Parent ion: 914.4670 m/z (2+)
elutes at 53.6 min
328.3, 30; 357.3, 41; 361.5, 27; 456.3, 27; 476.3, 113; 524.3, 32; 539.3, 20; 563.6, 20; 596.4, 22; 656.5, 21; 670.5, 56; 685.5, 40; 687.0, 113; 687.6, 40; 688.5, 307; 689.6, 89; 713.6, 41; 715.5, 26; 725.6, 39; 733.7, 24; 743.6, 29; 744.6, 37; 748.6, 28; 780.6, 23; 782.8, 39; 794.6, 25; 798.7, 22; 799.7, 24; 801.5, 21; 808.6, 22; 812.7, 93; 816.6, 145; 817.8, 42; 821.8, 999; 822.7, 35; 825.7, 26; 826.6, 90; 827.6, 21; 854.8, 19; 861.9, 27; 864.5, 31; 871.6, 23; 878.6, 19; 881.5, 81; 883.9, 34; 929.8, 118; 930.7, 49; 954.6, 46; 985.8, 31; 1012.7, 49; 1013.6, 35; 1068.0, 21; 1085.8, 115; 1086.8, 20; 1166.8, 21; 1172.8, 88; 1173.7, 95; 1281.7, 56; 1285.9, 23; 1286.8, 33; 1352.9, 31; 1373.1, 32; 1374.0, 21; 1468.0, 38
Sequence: GEPGDSLSGVLKPDDTLK (near certain)
PTMs: none | Formula: C78H130N20O30 | Share of listed intensity explained: 71% | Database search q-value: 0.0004 | Observed mass: 1826.919 Da | Order not shown by the fragments: G1-E2, P3-G4, G9-V10, P13-D14, T16-K18
Fragment annotation: y3 = 361.5; y4 = 476.3; y6 = 688.5; y7 = 816.6; y8 = 929.8; y10 = 1085.8; y11 = 1172.8; y12 = 1285.9; y13++ = 687.0; y14++ = 744.6; y16++ = 821.8; b5 = 456.3; b7 = 656.5; b8 = 743.6; b11 = 1012.7; b14 = 1352.9; b15 = 1468.0; y6-H2O = 670.5; y7-NH3 = 799.7; y16-H2O++ = 812.7; b8-H2O = 725.6; b10-H2O = 881.5; a8 = 715.5; a10 = 871.6; y6 isotope = 689.6; y7 isotope = 817.8; y8 isotope = 930.7; b11 isotope = 1013.6; y10 isotope = 1086.8

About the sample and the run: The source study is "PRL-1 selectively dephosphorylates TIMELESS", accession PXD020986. The material is from Drosophila melanogaster. The sample: strain: S2; material: cells, immunoprecipitated gel band. For digestion, trypsin was used. MS instrument: LTQ Orbitrap Elite | fragmentation: CID. MS2 resolution: low (0.5 m/z tolerance).